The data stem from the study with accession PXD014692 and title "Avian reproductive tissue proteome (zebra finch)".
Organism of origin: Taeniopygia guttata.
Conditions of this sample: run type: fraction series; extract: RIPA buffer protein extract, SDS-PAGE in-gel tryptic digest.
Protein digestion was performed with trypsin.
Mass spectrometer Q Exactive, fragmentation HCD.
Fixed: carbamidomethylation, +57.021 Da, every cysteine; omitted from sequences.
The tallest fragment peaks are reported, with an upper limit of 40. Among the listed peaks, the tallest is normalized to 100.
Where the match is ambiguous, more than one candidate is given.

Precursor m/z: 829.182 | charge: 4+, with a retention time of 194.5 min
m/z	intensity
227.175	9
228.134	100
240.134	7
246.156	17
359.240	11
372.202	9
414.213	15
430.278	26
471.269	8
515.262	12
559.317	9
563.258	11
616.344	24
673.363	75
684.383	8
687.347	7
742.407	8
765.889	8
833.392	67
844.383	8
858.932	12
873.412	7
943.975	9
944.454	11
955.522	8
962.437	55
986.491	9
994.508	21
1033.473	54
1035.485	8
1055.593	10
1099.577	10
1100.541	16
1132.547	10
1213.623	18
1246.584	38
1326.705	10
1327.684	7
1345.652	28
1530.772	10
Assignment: VQWTAEEKQLITGLWGKVNVAECGGEALAR
Reliability: almost certain, 99%
Modified residues: only the fixed ones | Calculated monoisotopic mass: 3312.6925 Da | Cleavages seen: 22 of 29 | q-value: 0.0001 | Observed mass: 3312.699 Da | Residues the ladder does not order: V1-Q2, A5-E7, K8-Q9, G13-L14, G16-K17, A29-R30
Assigned peaks: 227.175 int(LI) | 228.134 b2 | 246.156 y2 | 359.240 y3 | 372.202 int(WGK) | 414.213 b3 | 430.278 y4 | 471.269 int(WGKV) | 515.262 b4 | 559.317 y5 | 616.344 y6 | 673.363 y7 | 765.889 y15(2+) | 833.392 y8 | 844.383 b7 | 858.932 y16(2+) | 943.975 y18(2+) | 962.437 y9 | 994.508 y19(2+) | 1033.473 y10 | 1100.541 b9 | 1132.547 y11 | 1213.623 b10 | 1246.584 y12 | 1326.705 b11 | 1345.652 y13 | 1530.772 y15